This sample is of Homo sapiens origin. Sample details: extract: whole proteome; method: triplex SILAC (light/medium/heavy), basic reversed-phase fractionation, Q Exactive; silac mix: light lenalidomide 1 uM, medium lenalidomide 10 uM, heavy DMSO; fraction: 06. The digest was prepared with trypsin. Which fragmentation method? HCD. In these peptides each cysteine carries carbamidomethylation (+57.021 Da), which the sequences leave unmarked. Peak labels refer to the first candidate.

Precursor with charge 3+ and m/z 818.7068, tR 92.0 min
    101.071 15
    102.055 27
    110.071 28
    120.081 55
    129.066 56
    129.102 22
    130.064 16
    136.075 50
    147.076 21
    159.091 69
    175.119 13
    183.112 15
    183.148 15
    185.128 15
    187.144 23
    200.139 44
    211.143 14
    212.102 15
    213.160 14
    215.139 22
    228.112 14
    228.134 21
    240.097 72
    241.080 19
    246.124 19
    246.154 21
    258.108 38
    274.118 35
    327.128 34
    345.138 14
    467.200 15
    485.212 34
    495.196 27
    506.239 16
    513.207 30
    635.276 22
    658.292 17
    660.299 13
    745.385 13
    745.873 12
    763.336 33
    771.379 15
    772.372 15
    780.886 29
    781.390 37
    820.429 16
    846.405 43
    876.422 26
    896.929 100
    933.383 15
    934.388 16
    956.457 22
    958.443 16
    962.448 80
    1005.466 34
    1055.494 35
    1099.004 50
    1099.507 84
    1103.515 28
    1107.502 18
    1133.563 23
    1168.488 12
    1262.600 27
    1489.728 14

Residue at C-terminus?
That is arginine (R).

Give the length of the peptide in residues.
Peptide length = 20 residues.

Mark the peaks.
- 175.119: y1 +R
- 246.154: y2 +A
- 506.239: y4 +ME
- 635.276: y5 +E
- 763.336: y6 +Q
- 876.422: y7 +L
- 1005.466: y8 +E
- 1133.563: y9 +K
- 1262.600: y10 +E
- 1489.728: y12 +NL
- 780.886: y13^2+ +A
- 896.929: y15^2+ +TM
- 962.448: y16^2+ +M
- 1055.494: y17^2+ +W
- 1099.004: y18^2+ +S
- 258.108: b2 +EQ
- 345.138: b3 +S
- 772.372: y13-17^2+
- 240.097: b2-18
- 241.080: b2-17
- 327.128: b3-18
- 513.207: b4-18
- 102.055: a1
- 200.139: NL-28 internal
- 228.134: NL internal
- 246.124: SW-28 internal
- 274.118: SW internal
- 101.071: Q immonium
- 159.091: W immonium
- 781.390: y13^2+ M+1
- 1099.507: y18^2+ M+1

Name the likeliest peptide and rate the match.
{"EQSWMTMANLEKELQEMEAR": "firm"}

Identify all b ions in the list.
b2 and b3.

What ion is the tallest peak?
The signal at m/z 896.929 corresponds to y15^2+, namely the last 15 residues (TMANLEKELQEMEAR), charge 2+.

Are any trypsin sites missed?
1 (after K12).

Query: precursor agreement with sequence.
m/z (calc) = 818.7081; error = -1.6 ppm.